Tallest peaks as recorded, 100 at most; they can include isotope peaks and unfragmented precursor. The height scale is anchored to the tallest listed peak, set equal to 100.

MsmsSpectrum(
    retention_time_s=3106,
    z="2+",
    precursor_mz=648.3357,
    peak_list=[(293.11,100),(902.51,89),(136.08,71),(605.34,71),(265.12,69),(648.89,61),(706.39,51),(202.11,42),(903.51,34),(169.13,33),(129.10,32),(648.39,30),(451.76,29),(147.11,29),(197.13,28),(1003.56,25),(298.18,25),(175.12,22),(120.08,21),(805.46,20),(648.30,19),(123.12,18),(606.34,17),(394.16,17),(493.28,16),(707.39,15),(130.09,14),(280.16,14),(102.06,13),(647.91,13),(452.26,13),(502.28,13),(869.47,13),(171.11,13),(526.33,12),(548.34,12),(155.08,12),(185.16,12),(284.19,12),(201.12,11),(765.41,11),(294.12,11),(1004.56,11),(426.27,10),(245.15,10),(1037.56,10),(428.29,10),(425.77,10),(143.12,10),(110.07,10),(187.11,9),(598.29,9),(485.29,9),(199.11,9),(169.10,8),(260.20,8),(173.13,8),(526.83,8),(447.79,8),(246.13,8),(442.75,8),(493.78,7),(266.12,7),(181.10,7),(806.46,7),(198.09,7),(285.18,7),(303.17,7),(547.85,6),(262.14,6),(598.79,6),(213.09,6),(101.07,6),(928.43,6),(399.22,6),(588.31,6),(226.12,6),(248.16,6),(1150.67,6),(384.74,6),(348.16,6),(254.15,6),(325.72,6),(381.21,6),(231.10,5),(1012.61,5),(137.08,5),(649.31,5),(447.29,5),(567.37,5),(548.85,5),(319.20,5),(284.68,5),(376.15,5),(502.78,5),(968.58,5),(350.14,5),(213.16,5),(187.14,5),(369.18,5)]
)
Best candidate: YETPVTPGYIR
ID confidence: 0.99
Alternatives: n/a
Modifications: none
Molecular formula: C60H90N14O18
Precursor mass error: +0.8 ppm
Explained intensity: 60%
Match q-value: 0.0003
Protein match: pyruvate dehydrogenase (acetyl-transferring) (Pyruvate, D7FIP4)
Residues: 327-337
Protein's organism: Ectocarpus siliculosus
Observed mass: 1294.657 Da
Order not shown by the fragments: Y1-E2, P7-I10
Marked peaks:
mz,ion
102.06,immonium E
136.08,immonium Y
137.08,immonium Y M+1
155.08,internal PG
169.13,internal PV-CO
171.11,internal TP-CO
173.13,internal VT-CO
175.12,y1+
181.10,internal TP-H2O
197.13,internal PV
199.11,internal TP
201.12,internal VT
213.09,internal ET-H2O
231.10,internal ET
265.12,a2+
266.12,a2+ M+1
280.16,internal TPV-H2O
293.11,b2+
294.12,b2+ M+1
298.18,internal TPV
303.17,y5++
376.15,b3-H2O+
394.16,b3+
399.22,internal TPVT
442.75,y8-H2O++
451.76,y8++
452.26,y8++ M+1
493.28,y9-H2O++
493.78,y9-H2O++ M+1
502.28,y9++
502.78,y9++ M+1
588.31,y5-NH3+
605.34,y5+
606.34,y5+ M+1
706.39,y6+
707.39,y6+ M+1
805.46,y7+
806.46,y7+ M+1
902.51,y8+
903.51,y8+ M+1
1003.56,y9+
1004.56,y9+ M+1

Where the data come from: The sample was prepared from Ectocarpus siliculosus. Recorded for this sample: strain: Ec32; material: histones from isolated nuclei; extract: acid-extracted histones, SDS-PAGE gel band, protease digest. Digestion was done with trypsin. Fragment spectra were generated by HCD and measured on Q Exactive HF-X.